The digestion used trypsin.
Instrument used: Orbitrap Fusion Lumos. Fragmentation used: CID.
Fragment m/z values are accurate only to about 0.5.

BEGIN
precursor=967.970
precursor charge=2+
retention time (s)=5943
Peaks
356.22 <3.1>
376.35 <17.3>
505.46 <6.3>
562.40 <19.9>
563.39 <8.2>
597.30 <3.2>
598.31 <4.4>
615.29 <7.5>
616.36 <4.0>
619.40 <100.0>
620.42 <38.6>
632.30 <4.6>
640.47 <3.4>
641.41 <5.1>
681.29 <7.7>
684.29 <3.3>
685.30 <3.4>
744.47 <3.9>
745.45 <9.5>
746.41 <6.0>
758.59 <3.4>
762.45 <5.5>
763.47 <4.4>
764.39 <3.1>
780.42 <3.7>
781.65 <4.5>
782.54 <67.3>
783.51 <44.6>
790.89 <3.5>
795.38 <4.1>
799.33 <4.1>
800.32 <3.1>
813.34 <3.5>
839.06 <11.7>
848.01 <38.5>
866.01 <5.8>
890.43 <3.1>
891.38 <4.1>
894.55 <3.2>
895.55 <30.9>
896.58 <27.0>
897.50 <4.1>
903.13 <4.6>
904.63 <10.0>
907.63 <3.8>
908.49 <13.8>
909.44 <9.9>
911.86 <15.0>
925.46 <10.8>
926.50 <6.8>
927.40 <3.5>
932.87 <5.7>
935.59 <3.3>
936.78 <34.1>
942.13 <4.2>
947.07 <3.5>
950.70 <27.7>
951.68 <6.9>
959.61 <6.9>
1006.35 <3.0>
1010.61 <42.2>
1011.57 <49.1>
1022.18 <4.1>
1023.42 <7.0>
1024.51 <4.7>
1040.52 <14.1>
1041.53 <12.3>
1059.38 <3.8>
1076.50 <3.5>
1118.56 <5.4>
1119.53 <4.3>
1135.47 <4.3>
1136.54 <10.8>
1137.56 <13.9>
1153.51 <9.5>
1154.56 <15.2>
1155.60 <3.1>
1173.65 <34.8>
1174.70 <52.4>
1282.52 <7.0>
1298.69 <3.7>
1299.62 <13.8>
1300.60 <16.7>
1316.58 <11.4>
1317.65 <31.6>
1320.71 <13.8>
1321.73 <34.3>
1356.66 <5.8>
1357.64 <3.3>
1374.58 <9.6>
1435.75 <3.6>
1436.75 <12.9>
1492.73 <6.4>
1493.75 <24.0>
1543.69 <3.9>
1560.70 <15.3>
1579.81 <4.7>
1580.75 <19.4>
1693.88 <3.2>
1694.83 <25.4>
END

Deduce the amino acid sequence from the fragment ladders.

For precursor m/z 967.970 and charge 2+: neutral mass 1933.925 Da.

y series (read from the C-terminus; start 19.018, water plus a proton):
y1 376.35: +357.33 = K(+229.16)
y2 505.46: +129.11 = E
y3 562.40: +56.94 = G
y4 619.40: +57.00 = G
y5 782.54: +163.14 = Y
y6 895.55: +113.01 = L/I
y7 1010.61: +115.06 = D
y8 1173.65: +163.04 = Y
y9 1320.71: +147.06 = F
y10 1435.75: +115.04 = D
y11 1492.73: +56.98 = G
y12 1579.81: +87.08 = S
y13 1693.88: +114.07 = N
What is left from the last y ion to MH+: 241.05 = a gap that may be L/I + Q (this step gives no order)

b ladder, read from the N-terminal end, beginning with a proton (1.007):
b(n) 356.22: +355.21 = an unread stretch
b(n) 615.29: +259.07 = a gap that may be C(+57.02) + V, or M + Q (this step gives no order)
b(n) 762.45: +147.16 = F
b(n) 925.46: +163.01 = Y
b(n) 1040.52: +115.06 = D
b(n) 1153.51: +112.99 = L/I
b(n) 1316.58: +163.07 = Y

That gives <gap 241.05>NSGDFYDLYGGEK(+229.16); these steps do not settle the rest. L stands for leucine or isoleucine, which have the same mass.

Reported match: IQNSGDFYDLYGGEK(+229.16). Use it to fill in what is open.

IQ weighs 241.143, for the gap of 241.05.
Calculated mass 1933.926 Da; observed 1933.925 Da.

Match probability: 0.99
Fragment annotation:
b3	356.22
y1	376.35
y2	505.46
y3	562.40
y3 iso1	563.39
b6-18	597.30
b6-17	598.31
b6	615.29
b6 iso1	616.36
y4	619.40
y4 iso1	620.42
b7-18	744.47
b7-17	745.45
b7-17 iso1	746.41
b7	762.45
y5	782.54
y6	895.55
b8-17	908.49
b8-17 iso1	909.44
b8	925.46
b8 iso1	926.50
y7	1010.61
b9-17	1023.42
b9-17 iso1	1024.51
b9	1040.52
b10-18	1135.47
b10-17	1136.54
b10	1153.51
y8	1173.65
b11-18	1298.69
b11-17	1299.62
b11	1316.58
y9	1320.71
b12-17	1356.66
b12-17 iso1	1357.64
y10	1435.75
y11	1492.73
y12	1579.81
y13	1693.88